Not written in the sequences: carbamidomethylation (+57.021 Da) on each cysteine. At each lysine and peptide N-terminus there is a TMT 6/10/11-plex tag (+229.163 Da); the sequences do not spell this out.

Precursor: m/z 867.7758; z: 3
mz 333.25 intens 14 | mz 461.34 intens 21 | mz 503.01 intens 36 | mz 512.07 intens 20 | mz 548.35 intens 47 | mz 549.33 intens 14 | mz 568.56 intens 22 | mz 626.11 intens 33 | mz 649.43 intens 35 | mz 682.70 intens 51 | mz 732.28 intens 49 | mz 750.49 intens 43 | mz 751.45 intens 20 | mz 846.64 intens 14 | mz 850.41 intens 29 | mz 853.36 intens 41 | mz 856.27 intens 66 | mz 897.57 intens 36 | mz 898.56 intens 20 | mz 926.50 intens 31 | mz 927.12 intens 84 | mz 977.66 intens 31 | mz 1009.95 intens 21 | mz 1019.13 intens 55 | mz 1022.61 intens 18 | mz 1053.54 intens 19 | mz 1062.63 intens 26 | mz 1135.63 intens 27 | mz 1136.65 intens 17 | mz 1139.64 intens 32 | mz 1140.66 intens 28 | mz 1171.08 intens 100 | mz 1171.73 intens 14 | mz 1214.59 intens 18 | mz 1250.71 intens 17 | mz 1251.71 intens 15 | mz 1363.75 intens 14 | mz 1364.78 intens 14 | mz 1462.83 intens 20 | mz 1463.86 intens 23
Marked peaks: 1171.08 = b(19)^2, 682.70 = b(10)^2, 732.28 = b(11)^2, 548.35 = y(5), 750.49 = y(7), 853.36 = b(13)^2, 897.57 = y(8), 649.43 = y(6), 626.11 = b(9)^2, 1139.64 = y(10), 926.50 = b(14)^2, 850.41 = b(5), 1140.66 = y(10) 13C, 1135.63 = b(8), 568.56 = b(8)^2, 461.34 = y(4), 512.07 = b(7)^2, 1462.83 = b(11), 751.45 = y(7) 13C, 898.56 = y(8) 13C, 1022.61 = b(7), 1214.59 = b(20)^2, 1250.71 = b(9), 1136.65 = b(8) 13C, 1251.71 = b(9) 13C, 1364.78 = b(10) 13C, 1363.75 = b(10), 333.25 = y(3), 549.33 = y(5) 13C
Assignment: NTYNQTALDIVNQFTTSQASR (firm, 99%)
Theoretical neutral mass: 2600.3033 Da | Cleavages seen: 14 of 20 | Protein match: Caskin-2 (CASKIN2, Q8WXE0) | Protein positions: 251-271 | Protein's organism: Homo sapiens | Precursor neutral mass: 2600.306 Da

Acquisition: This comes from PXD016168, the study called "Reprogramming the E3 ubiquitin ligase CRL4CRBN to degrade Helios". Sample: Homo sapiens. Sample details: run type: fraction series; strain: Jurkat; material: cells; health: T-cell acute lymphoblastic leukemia cell line; time: 4 hours; tmt channels: vehicle (DMSO) x3, ALV1 1 µM, ALV2 1 µM; fraction: 20. The sample was digested using trypsin. Spectra were recorded on Orbitrap Fusion Lumos using CID fragmentation. Fragment masses are of low resolution, good to about 0.5 m/z.